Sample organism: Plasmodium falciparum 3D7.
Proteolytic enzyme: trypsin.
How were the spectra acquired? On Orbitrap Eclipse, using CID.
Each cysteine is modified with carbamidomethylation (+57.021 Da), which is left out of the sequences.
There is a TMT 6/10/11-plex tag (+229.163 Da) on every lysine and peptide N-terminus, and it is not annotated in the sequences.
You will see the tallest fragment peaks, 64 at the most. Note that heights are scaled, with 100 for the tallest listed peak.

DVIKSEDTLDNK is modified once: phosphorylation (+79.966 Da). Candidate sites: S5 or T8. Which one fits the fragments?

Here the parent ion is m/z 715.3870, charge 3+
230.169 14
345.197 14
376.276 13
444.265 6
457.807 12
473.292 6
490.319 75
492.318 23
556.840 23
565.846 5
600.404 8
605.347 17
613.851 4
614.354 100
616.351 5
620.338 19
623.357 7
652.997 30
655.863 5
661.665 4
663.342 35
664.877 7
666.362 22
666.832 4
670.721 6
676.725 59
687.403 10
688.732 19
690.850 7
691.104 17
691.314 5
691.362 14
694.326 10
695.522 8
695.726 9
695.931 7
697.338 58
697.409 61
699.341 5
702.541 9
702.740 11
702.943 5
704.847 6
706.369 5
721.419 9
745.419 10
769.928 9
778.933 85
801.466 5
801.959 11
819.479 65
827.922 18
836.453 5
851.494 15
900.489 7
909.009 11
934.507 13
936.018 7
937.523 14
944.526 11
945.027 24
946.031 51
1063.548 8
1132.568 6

The modification lies on S5, hence DVIKS[+79.9663]EDTLDNK. The assignment to S5 agrees with b7++ at 663.342, y5 at 819.479 and y6 at 934.507, while the assignment to T8 does not.

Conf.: confident, 99%
Ion assignments: 230.169 [whole tag], 345.197 [b1], 376.276 [y1], 444.265 [b2], 457.807 [b4++], 473.292 [y2-NH3], 490.319 [y2], 492.318 [b5-H3PO4++], 556.840 [b6-H3PO4++], 605.347 [y3], 614.354 [b7-H3PO4++], 663.342 [b7++], 664.877 [b8-H3PO4++], 721.419 [b9-H3PO4++], 745.419 [y9-H3PO4++], 778.933 [b10-H3PO4++], 801.466 [y5-H2O], 801.959 [y10-H3PO4++], 819.479 [y5], 827.922 [b10++], 851.494 [y11-H3PO4++], 900.489 [y11++], 934.507 [y6], 1063.548 [y7], 1132.568 [y8-H3PO4]